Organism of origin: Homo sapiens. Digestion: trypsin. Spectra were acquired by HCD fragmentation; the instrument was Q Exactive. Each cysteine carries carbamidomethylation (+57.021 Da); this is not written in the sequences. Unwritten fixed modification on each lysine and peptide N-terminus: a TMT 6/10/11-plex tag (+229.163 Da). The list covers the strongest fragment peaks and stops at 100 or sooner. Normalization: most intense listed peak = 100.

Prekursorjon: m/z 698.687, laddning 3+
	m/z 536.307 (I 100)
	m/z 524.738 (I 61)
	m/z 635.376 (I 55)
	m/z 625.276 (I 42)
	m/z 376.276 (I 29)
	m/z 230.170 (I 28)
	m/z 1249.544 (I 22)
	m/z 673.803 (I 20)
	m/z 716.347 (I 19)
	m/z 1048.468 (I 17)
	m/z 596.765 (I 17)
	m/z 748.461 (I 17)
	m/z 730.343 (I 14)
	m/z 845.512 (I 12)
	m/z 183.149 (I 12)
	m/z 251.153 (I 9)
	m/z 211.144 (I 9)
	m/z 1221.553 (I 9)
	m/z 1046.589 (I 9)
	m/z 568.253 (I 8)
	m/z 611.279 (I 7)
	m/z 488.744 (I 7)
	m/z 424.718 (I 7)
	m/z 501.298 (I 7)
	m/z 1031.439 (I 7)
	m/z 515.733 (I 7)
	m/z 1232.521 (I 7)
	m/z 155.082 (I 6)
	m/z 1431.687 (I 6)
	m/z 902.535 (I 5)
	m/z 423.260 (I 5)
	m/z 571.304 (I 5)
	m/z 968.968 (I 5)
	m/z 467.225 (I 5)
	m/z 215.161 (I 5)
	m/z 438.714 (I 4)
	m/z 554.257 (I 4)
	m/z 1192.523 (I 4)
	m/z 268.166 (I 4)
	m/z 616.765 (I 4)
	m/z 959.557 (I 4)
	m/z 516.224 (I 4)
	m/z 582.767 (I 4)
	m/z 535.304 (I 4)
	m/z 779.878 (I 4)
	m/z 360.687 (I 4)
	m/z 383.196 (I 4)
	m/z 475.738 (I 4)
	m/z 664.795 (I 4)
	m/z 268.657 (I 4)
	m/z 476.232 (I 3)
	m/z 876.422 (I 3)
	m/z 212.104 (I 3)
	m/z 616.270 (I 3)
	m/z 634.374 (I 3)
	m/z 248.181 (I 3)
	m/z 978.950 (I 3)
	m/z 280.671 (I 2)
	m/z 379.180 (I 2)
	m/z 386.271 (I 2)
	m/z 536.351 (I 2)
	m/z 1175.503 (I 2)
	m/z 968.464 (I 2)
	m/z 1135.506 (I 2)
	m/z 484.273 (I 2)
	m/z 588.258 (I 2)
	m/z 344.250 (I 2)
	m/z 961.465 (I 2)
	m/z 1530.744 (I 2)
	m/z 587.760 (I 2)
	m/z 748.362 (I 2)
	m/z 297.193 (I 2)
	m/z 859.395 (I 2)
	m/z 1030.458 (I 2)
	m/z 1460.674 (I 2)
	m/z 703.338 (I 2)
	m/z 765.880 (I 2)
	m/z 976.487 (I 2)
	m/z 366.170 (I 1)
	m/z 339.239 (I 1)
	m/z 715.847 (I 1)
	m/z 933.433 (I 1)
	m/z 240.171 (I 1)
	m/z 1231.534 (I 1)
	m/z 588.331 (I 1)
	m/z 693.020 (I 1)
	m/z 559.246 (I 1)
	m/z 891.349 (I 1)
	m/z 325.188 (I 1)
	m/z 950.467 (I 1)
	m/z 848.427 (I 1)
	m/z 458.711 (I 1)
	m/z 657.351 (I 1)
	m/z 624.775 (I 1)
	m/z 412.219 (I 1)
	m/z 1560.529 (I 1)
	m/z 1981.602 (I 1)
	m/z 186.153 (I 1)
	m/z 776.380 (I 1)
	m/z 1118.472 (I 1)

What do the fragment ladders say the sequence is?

Precursor neutral mass is 2093.039 Da (m/z 698.687, charge state 3+).

y series, C-terminal end first, starting from the mass of water plus a proton (19.018):
y1 376.276: +357.258 = K(+229.16)
y2 536.307: +160.031 = C(+57.02)
y3 635.376: +99.069 = V
y4 748.461: +113.085 = L/I
y5 845.512: +97.051 = P
y6 902.535: +57.023 = G
y7 959.557: +57.022 = G
y8 1046.589: +87.032 = S
MH+ - last y ion: 1047.46 = an unread stretch

b series (read from the N-terminus; start 1.007, a proton):
b1 386.271: +385.264 = R with the terminal +229.16
b2 501.298: +115.027 = D
b3 588.331: +87.033 = S
b4 748.362: +160.031 = C(+57.02)
b5 876.422: +128.060 = Q
b6 933.433: +57.011 = G
b7 1048.468: +115.035 = D
b8 1135.506: +87.038 = S
b9 1192.523: +57.017 = G
b10 1249.544: +57.021 = G

RDSCQGDSGGPLVCK matches; calculated mass 2093.040 Da. These steps cannot tell L from I.

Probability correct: 99%
Fragment matches: y1+ = 376.276, y2+ = 536.307, y2++ = 268.657, y3+ = 635.376, y4+ = 748.461, y5+ = 845.512, y5++ = 423.260, y6+ = 902.535, y7+ = 959.557, y8+ = 1046.589, b1+ = 386.271, b2+ = 501.298, b2++ = 251.153, b3+ = 588.331, b4+ = 748.362, b5+ = 876.422, b5++ = 438.714, b6+ = 933.433, b6++ = 467.225, b7+ = 1048.468, b7++ = 524.738, b8+ = 1135.506, b8++ = 568.253, b9+ = 1192.523, b9++ = 596.765, b10+ = 1249.544, b10++ = 625.276, b11++ = 673.803, b12++ = 730.343, b13++ = 779.878, b2-NH3+ = 484.273, b3-NH3+ = 571.304, b4-NH3++ = 366.170, b5-NH3+ = 859.395, b6-NH3++ = 458.711, b7-H2O+ = 1030.458, b7-NH3+ = 1031.439, b7-H2O++ = 515.733, b7-NH3++ = 516.224, b8-NH3+ = 1118.472, b8-H2O++ = 559.246, b9-NH3+ = 1175.503, b9-H2O++ = 587.760, b9-NH3++ = 588.258, b10-H2O+ = 1231.534, b10-NH3+ = 1232.521, b10-H2O++ = 616.270, b10-NH3++ = 616.765, b11-H2O++ = 664.795, a5+ = 848.427, a10+ = 1221.553, internal-GP = 155.082, internal-PL-CO = 183.149, internal-PL = 211.144, internal-GGP = 212.104, internal-GPL = 268.166, internal-GGPL = 325.188, tag ion = 230.170